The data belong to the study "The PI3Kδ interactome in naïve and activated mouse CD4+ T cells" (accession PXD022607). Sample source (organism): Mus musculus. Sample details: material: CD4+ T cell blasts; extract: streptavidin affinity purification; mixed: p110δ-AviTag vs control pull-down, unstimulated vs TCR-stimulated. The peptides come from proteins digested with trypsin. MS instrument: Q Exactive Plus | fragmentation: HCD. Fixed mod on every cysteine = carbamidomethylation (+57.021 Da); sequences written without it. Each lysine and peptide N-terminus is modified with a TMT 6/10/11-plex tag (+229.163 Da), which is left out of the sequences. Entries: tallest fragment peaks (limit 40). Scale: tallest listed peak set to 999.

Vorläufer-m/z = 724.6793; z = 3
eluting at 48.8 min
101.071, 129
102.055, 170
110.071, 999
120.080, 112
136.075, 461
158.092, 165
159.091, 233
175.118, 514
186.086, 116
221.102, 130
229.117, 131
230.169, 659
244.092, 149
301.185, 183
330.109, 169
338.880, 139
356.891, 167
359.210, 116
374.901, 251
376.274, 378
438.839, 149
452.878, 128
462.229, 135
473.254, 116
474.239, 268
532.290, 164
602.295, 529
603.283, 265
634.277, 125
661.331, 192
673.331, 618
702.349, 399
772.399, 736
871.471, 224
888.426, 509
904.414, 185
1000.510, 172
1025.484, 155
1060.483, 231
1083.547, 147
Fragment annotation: 175.118 [y1 +R]; 474.239 [y4 +GQN]; 603.283 [y5 +E]; 702.349 [y6 +V]; 888.426 [y7 +W]; 1025.484 [y8 +H]; 359.210 [b1 +E]; 602.295 [b4 +AGD]; 673.331 [b5 +A]; 772.399 [b6 +V]; 871.471 [b7 +V]; 1000.510 [b8 +E]; 158.092 [y1-NH3]; 1083.547 [b9-CH4SO]; 186.086 [int. GQ]; 229.117 [int. VE]; 244.092 [int. AGD]; 101.071 [imm. Q]; 102.055 [imm. E]; 110.071 [imm. H]; 159.091 [imm. W]; 230.169 [whole tag]
Proposed sequence: EAGDAVVEM[Oxidation]HWVEGQNR - 99%
Mods: oxidation on M9 | Molecular formula: C89[13C]4H143N26[15N]O31S | Theoretical neutral mass: 2171.0269 Da | Mass error: -5.0 ppm | Explained intensity: 68% | Cleavages seen: 12 of 16 | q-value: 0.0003 | Organism: Mus musculus | Residues the ladder does not order: A2-D4, G14-N16